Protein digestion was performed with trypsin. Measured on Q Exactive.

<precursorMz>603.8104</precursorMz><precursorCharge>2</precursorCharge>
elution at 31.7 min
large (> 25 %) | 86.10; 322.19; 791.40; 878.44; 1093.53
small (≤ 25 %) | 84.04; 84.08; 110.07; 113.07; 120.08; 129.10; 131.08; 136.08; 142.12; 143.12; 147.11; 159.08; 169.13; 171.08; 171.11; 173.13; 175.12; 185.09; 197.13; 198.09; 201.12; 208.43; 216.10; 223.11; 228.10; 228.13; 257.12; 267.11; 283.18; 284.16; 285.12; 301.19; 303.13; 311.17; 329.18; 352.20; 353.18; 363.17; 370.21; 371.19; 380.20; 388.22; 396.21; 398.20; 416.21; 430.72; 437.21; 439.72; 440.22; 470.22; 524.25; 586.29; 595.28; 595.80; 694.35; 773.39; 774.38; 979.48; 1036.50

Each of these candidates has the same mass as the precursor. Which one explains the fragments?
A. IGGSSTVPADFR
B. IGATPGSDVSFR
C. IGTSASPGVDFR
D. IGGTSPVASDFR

D (IGGTSPVASDFR). b and y ions matched in the spectrum: 8 for A, 5 for B, 6 for C and 17 for D.

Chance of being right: 99%
Assigned peaks: Imm-L/I 86.10, Imm-F 120.08, internal GT-CO 131.08, a2 143.12, internal GT 159.08, internal PV-CO 169.13, b2 171.11, y1 175.12, internal SP 185.09, internal PV 197.13, internal GGT-H2O 198.09, internal GGT 216.10, b3 228.13, internal SPV 284.16, a4 301.19, internal GGTS 303.13, b4-H2O 311.17, y2 322.19, b4 329.18, a5 388.22, y7 2+ 396.21, b5-H2O 398.20, b5 416.21, y8-H2O 2+ 430.72, y3 437.21, y8 2+ 439.72, y8 2+ iso1 440.22, internal PVASD 470.22, y4 524.25, y5 595.28, y6 694.35, y7-H2O 773.39, y7-NH3 774.38, y7 791.40, y8 878.44, y9 979.48, y10 1036.50, y11 1093.53